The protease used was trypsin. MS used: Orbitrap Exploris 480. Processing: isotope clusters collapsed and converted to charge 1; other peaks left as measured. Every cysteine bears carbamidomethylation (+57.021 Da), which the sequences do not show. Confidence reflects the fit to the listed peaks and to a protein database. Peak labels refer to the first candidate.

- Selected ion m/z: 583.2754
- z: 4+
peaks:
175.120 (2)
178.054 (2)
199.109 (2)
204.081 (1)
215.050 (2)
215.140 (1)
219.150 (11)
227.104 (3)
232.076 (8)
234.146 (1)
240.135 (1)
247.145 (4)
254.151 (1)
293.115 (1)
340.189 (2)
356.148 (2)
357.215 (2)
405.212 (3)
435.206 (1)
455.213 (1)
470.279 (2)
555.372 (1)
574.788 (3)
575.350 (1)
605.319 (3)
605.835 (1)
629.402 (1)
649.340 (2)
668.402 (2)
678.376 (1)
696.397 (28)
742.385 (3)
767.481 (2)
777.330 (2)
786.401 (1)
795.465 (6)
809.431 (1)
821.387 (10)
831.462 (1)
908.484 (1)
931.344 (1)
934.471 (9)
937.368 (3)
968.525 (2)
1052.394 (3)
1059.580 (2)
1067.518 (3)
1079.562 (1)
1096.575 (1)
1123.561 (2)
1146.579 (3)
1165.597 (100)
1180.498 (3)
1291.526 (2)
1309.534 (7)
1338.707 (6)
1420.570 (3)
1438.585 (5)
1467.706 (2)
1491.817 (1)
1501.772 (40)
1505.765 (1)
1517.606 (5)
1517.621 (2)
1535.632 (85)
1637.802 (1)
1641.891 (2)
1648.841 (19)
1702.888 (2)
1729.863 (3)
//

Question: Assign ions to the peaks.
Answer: y2 234.146, b3-NH3 340.189, int PEE 356.148, b3 357.215, y4 405.212, int LDPE 455.213, a6 668.402, b6-H2O 678.376, b6 696.397, y8 777.330, b7 795.465, y9 937.368, y10 1052.394, y11 1180.498, y12-H2O 1291.526, y12 1309.534, y13-H2O 1420.570, y13 1438.585, y14-H2O 1517.621, y14 1535.632

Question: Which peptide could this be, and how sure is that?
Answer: KLDPEIVPEEKDCGDAEGNSK (high, 99%)

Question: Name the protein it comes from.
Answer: mRNA cap guanine-N(7) methyltransferase (RNMT, O43148), residues 83 to 103.